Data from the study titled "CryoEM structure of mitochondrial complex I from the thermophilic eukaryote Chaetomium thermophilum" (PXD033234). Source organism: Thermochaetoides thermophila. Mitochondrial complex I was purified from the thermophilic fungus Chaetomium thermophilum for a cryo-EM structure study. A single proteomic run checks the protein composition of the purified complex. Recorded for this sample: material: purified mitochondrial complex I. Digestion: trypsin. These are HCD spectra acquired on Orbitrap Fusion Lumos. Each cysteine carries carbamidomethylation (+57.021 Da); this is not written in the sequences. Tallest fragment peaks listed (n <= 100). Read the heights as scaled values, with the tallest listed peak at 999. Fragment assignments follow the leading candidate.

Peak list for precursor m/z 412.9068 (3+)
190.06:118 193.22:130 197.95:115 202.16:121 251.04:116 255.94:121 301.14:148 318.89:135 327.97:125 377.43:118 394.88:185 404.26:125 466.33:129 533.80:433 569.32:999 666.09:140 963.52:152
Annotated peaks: y3 +TKR 404.26; y8++ 533.80; y9++ +A 569.32
Possible peptides:
1) VAYRETITKR (90%)
PTMs: none
Calculated monoisotopic mass: 1235.6986 Da
Intensity explained: 46%
Source protein: Elongation factor G, mitochondrial (MEF1, G0SBX5)
Residues: 1072-1081
Organism: Chaetomium thermophilum
Observed mass: 1235.699 Da